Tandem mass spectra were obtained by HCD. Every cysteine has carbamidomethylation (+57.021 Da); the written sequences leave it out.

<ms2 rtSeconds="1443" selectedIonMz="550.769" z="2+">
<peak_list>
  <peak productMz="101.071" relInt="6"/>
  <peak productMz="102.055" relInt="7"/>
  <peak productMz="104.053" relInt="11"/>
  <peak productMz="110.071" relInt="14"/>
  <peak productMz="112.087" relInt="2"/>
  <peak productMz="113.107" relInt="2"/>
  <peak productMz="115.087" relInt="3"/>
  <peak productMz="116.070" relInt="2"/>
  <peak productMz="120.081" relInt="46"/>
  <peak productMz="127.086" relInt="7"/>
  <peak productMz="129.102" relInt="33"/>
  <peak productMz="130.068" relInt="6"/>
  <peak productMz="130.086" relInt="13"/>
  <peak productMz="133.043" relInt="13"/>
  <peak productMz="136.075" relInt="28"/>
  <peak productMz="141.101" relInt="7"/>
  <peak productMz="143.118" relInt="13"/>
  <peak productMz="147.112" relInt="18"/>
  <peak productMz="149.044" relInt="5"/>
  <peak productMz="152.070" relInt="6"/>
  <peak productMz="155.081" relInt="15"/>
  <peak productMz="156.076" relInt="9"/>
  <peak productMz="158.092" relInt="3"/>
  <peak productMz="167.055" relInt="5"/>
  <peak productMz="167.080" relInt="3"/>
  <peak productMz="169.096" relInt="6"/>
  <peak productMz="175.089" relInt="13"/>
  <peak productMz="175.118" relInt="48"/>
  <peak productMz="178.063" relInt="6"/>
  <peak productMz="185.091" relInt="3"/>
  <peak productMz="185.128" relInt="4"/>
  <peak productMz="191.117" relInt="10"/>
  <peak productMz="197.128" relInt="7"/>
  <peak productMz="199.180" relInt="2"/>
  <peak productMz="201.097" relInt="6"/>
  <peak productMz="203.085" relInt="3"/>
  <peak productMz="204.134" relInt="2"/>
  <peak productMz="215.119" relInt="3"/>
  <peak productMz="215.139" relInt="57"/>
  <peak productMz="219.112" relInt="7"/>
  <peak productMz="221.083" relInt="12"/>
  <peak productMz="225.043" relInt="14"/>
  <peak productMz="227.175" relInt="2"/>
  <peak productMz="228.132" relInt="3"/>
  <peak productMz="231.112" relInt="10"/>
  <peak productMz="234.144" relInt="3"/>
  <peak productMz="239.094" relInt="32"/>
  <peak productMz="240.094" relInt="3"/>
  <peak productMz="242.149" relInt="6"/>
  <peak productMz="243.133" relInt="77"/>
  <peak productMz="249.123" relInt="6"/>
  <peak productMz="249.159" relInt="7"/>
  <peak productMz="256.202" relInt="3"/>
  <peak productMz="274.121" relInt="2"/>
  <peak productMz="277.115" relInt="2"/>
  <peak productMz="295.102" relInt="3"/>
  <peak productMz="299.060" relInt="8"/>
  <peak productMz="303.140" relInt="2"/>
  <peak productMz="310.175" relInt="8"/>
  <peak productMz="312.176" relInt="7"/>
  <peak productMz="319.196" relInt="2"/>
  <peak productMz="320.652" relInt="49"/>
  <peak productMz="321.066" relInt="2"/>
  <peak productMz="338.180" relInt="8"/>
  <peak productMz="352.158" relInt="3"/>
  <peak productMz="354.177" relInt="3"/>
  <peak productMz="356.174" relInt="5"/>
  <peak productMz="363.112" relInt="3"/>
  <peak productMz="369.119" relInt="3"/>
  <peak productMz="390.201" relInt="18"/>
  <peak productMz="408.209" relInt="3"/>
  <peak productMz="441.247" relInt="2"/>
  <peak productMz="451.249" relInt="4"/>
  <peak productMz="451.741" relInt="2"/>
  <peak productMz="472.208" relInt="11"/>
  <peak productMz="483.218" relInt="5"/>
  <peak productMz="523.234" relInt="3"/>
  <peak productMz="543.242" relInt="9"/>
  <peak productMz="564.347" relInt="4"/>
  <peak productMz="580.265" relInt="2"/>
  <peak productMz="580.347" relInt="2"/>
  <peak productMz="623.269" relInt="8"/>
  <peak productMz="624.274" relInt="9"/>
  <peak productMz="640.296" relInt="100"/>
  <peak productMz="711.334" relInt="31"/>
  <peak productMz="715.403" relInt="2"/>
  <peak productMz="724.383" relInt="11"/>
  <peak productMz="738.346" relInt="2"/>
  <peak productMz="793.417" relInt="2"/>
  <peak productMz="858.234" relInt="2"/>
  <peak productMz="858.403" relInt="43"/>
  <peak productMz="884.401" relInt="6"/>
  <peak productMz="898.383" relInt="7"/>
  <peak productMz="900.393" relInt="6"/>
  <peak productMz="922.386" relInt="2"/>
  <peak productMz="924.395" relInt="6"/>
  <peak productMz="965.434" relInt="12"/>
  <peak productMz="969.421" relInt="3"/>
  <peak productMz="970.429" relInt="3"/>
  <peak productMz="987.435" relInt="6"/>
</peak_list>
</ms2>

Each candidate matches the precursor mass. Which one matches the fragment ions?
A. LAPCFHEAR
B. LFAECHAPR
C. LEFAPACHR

Answer: C, LEFAPACHR. In terms of matched b and y ions, the counts are 3 for A, 4 for B and 12 for C.

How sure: 0.99
Fragment ions:
| m/z | ion |
|---|---|
| 102.06 | imm(E) |
| 110.07 | imm(H) |
| 112.09 | imm(R-NH3) |
| 120.08 | imm(F) |
| 133.04 | imm(C(cam)) |
| 141.10 | int. AP-CO |
| 158.09 | y1-NH3 |
| 169.10 | int. AP |
| 175.12 | y1 |
| 191.12 | int. FA-CO |
| 215.14 | a2 |
| 219.11 | int. FA |
| 243.13 | b2 |
| 249.12 | int. EF-CO |
| 277.12 | int. EF |
| 312.18 | y2 |
| 320.65 | y5^2 |
| 356.17 | y6^2 |
| 390.20 | b3 |
| 472.21 | y3 |
| 543.24 | y4 |
| 623.27 | y5-NH3 |
| 640.30 | y5 |
| 711.33 | y6 |
| 858.40 | y7 |
| 987.44 | y8 |